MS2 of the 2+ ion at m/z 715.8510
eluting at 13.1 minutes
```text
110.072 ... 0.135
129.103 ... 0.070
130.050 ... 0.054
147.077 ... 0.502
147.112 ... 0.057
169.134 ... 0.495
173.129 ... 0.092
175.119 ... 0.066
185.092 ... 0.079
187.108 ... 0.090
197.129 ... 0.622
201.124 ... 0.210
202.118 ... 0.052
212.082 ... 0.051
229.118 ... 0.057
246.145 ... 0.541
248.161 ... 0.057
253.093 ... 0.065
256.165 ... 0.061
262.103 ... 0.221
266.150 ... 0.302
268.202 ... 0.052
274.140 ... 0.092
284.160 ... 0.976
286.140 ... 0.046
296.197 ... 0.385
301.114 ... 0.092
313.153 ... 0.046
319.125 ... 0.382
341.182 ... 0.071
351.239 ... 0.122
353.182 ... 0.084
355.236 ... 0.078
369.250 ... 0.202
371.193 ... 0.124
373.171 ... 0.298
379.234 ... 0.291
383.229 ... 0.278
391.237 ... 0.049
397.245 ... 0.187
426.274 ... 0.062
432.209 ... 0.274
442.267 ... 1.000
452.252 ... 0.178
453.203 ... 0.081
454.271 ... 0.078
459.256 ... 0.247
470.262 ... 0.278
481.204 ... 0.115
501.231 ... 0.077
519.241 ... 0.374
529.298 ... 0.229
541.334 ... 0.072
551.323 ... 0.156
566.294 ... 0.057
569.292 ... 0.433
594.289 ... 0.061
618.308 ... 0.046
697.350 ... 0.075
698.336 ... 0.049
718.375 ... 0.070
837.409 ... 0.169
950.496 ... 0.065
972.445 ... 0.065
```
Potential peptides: {"IDDHLGSYAPNTK": 0.90}
Formula: C62H95N17O22
Precursor error: +2.6 ppm
Share of listed intensity explained: 11%
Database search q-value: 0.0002
Peak labels:
```text
110.072 ... 0.135 (imm. H)
129.103 ... 0.070 (y1-H2O+)
130.050 ... 0.054 (unknown)
147.077 ... 0.502 (unknown)
147.112 ... 0.057 (y1+)
169.134 ... 0.495 (unknown)
173.129 ... 0.092 (unknown)
175.119 ... 0.066 (unknown)
185.092 ... 0.079 (unknown)
187.108 ... 0.090 (unknown)
197.129 ... 0.622 (unknown)
201.124 ... 0.210 (a2+)
202.118 ... 0.052 (unknown)
212.082 ... 0.051 (unknown)
229.118 ... 0.057 (b2+)
246.145 ... 0.541 (unknown)
248.161 ... 0.057 (y2+)
253.093 ... 0.065 (unknown)
256.165 ... 0.061 (unknown)
262.103 ... 0.221 (unknown)
266.150 ... 0.302 (unknown)
268.202 ... 0.052 (unknown)
274.140 ... 0.092 (unknown)
284.160 ... 0.976 (unknown)
286.140 ... 0.046 (unknown)
296.197 ... 0.385 (unknown)
301.114 ... 0.092 (unknown)
313.153 ... 0.046 (unknown)
319.125 ... 0.382 (unknown)
341.182 ... 0.071 (unknown)
351.239 ... 0.122 (unknown)
353.182 ... 0.084 (unknown)
355.236 ... 0.078 (unknown)
369.250 ... 0.202 (unknown)
371.193 ... 0.124 (unknown)
373.171 ... 0.298 (unknown)
379.234 ... 0.291 (unknown)
383.229 ... 0.278 (unknown)
391.237 ... 0.049 (unknown)
397.245 ... 0.187 (unknown)
426.274 ... 0.062 (unknown)
432.209 ... 0.274 (unknown)
442.267 ... 1.000 (unknown)
452.252 ... 0.178 (unknown)
453.203 ... 0.081 (unknown)
454.271 ... 0.078 (unknown)
459.256 ... 0.247 (y4+)
470.262 ... 0.278 (unknown)
481.204 ... 0.115 (b4+)
501.231 ... 0.077 (unknown)
519.241 ... 0.374 (unknown)
529.298 ... 0.229 (unknown)
541.334 ... 0.072 (unknown)
551.323 ... 0.156 (unknown)
566.294 ... 0.057 (a5+)
569.292 ... 0.433 (unknown)
594.289 ... 0.061 (b5+)
618.308 ... 0.046 (unknown)
697.350 ... 0.075 (unknown)
698.336 ... 0.049 (unknown)
718.375 ... 0.070 (unknown)
837.409 ... 0.169 (y8+)
950.496 ... 0.065 (y9+)
972.445 ... 0.065 (b9+)
```

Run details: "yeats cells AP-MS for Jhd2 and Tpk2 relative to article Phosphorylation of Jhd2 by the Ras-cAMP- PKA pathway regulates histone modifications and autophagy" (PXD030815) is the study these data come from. The specimen is from Saccharomyces cerevisiae. Yeast grown in YPD to OD600 1.0; bead-beater lysis; anti-FLAG or IgG bead pull-down of tagged bait; on-bead reduction, alkylation, trypsin digestion; C18 desalting; nanoLC (PepMap C18, 70 min gradient) on Q Exactive HF, DDA; Proteome Discoverer search with phosphosites. Sample details: material: affinity-purified protein complexes from cell lysate; medium: YPD rich medium; time: grown to OD600 1.0; extract: anti-FLAG or IgG bead affinity purification, on-bead trypsin digest. Enzymatic digestion was performed using trypsin. Instrument: Q Exactive HF; fragmentation: HCD.